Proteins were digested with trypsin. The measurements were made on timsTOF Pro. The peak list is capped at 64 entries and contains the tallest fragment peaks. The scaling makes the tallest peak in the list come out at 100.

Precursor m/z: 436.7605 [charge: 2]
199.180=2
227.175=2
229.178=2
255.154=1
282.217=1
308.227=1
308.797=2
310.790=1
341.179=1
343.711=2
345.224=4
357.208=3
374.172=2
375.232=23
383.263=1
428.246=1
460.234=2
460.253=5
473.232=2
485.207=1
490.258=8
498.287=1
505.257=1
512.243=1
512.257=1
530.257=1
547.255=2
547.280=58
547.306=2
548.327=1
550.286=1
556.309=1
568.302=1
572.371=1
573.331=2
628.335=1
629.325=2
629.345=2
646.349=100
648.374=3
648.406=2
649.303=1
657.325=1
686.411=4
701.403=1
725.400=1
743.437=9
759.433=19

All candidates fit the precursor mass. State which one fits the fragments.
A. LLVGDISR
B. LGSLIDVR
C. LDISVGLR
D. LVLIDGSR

Answer: A, LLVGDISR. Matches (b and y ions) = 8 for A, 1 for B, 2 for C and 2 for D.

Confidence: almost certain
Peak assignments:
| m/z | ion |
|---|---|
| 199.180 | a2 |
| 227.175 | b2 |
| 308.227 | b3-H2O |
| 375.232 | y3 |
| 383.263 | b4 |
| 428.246 | prec-NH3++ |
| 473.232 | y4-NH3 |
| 490.258 | y4 |
| 498.287 | b5 |
| 530.257 | y5-NH3 |
| 547.280 | y5 |
| 628.335 | y6-H2O |
| 629.325 | y6-NH3 |
| 646.349 | y6 |
| 759.433 | y7 |